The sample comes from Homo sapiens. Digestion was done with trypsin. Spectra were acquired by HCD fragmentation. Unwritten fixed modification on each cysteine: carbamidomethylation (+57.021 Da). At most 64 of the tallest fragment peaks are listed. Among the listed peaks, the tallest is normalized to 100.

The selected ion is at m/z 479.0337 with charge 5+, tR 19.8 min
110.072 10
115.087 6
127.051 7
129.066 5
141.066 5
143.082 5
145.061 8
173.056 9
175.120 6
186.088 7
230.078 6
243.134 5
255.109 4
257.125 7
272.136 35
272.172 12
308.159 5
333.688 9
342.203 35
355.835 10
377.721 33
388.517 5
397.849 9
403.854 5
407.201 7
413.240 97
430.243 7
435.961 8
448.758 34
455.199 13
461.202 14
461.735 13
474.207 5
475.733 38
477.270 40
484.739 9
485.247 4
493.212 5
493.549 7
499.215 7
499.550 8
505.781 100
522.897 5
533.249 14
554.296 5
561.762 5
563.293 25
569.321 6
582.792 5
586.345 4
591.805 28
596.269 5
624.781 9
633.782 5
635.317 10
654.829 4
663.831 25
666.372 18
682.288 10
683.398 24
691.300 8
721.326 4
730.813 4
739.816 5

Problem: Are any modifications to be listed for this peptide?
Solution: Yes (deamidation on N10).

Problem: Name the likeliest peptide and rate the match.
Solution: RDGRPGSSHN(deam)GSGDGGAAAPSARPR
Certainty: 99%

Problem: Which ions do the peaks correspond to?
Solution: imm(H) 110.072, internal AA-CO 115.087, internal GS-H2O 127.051, internal GA 129.066, internal AA 143.082, internal GS 145.061, internal DG 173.056, y1 175.120, internal GGA 186.088, internal GDG 230.078, b4++ 243.134, b2-NH3 255.109, internal GGAA 257.125, b2 272.136, y2 272.172, y6-NH3++ 333.688, y6++ 342.203, b10+++ 355.835, y7++ 377.721, b12+++ 403.854, b8++ 407.201, y8++ 413.240, y9++ 448.758, b14+++ 461.202, b9++ 475.733, y10++ 477.270, b16+++ 499.215, b16+++ 13C 499.550, y11++ 505.781, b17+++ 522.897, b10++ 533.249, b11++ 561.762, y12++ 563.293, y5-NH3 569.321, y5 586.345, y13++ 591.805, b12-H2O++ 596.269, b13-H2O++ 624.781, b13++ 633.782, y14++ 635.317, y15-H2O++ 654.829, y15++ 663.831, y6-NH3 666.372, b14-H2O++ 682.288, y6 683.398, b14++ 691.300

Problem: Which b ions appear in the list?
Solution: b2, b4, b8, b9, b10, b11, b12, b13, b14, b16 and b17.

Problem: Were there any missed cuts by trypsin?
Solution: Count: 1. Location: after R1.

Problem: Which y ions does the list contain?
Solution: y1, y2, y5, y6, y7, y8, y9, y10, y11, y12, y13, y14 and y15.